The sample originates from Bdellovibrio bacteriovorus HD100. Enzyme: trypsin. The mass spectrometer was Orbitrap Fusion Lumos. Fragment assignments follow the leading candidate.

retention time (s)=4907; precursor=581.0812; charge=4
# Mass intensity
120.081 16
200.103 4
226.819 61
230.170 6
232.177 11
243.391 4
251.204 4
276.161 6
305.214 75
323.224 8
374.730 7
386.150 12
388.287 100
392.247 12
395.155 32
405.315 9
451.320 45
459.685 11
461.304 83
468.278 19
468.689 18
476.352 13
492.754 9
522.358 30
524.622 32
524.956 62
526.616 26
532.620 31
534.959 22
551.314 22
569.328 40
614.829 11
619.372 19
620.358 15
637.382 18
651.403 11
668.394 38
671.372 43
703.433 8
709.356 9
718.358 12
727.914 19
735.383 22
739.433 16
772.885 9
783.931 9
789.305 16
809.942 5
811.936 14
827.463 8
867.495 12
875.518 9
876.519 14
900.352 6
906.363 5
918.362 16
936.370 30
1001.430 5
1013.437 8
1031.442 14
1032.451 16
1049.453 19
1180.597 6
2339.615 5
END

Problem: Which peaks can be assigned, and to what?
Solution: y1+ = 451.320 | y7++ = 614.829 | y8++ = 671.372 | y9++ = 727.914 | y11++ = 827.463 | b1+ = 468.278 | b2+ = 569.328 | b3+ = 668.394 | b4+ = 739.433 | b5+ = 867.495 | b11++ = 811.936 | b2-H2O+ = 551.314 | F immonium = 120.081 | cleaved tag = 305.214

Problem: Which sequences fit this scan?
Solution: (tmtpro)-YTVAQLLEREDFTK(tmtpro) [firm, 99%]

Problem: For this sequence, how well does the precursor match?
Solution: Calculated m/z: 581.0804; error: +1.4 ppm.

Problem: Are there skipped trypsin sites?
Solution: Uncut after R9; total 1.

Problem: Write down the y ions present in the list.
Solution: y1, y7, y8, y9 and y11.